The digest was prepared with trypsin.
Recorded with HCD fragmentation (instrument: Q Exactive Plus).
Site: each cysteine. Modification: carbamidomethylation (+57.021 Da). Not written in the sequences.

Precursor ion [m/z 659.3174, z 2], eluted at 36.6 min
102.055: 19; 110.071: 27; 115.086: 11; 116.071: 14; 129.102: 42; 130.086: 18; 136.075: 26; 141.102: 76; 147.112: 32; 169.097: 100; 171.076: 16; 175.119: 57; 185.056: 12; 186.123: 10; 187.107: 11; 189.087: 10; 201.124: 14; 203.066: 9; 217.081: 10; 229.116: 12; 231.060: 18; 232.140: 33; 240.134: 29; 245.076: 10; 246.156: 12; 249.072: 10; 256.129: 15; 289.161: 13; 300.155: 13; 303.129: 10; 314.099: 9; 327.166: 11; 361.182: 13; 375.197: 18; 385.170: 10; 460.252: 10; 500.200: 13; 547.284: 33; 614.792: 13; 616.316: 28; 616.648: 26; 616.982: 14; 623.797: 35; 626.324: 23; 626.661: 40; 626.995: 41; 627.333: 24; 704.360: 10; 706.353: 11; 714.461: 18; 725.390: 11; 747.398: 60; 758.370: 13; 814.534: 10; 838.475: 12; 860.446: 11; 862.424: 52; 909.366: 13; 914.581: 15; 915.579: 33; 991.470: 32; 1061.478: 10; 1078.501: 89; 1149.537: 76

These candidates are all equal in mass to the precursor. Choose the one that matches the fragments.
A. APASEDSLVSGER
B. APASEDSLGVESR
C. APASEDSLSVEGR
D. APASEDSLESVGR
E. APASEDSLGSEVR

Choice C (APASEDSLSVEGR). Matching b and y ions: 12 for A, 11 for B, 14 for C, 12 for D and 11 for E.

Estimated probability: 99%
Peak identities:
| m/z | ion |
|---|---|
| 169.097 | b2 |
| 1078.501 | y10 |
| 1149.537 | y11 |
| 141.102 | a2 |
| 747.398 | y7 |
| 175.119 | y1 |
| 862.424 | y8 |
| 623.797 | y12^2 |
| 232.140 | y2 |
| 547.284 | y5 |
| 991.470 | y9 |
| 240.134 | b3 |
| 102.055 | immonium E |
| 256.129 | internal PAS |
| 201.124 | internal SL |
| 500.200 | internal PASED |
| 614.792 | y12-18^2 |
| 361.182 | y3 |
| 229.116 | internal VE |
| 185.056 | internal DS-18 |
| 187.107 | internal SV |
| 327.166 | b4 |
| 189.087 | internal SE-28 |
| 385.170 | internal PASE |
| 245.076 | internal ED |
| 460.252 | y4 |
| 1061.478 | y10-17 |
| 217.081 | internal SE |
| 203.066 | internal DS |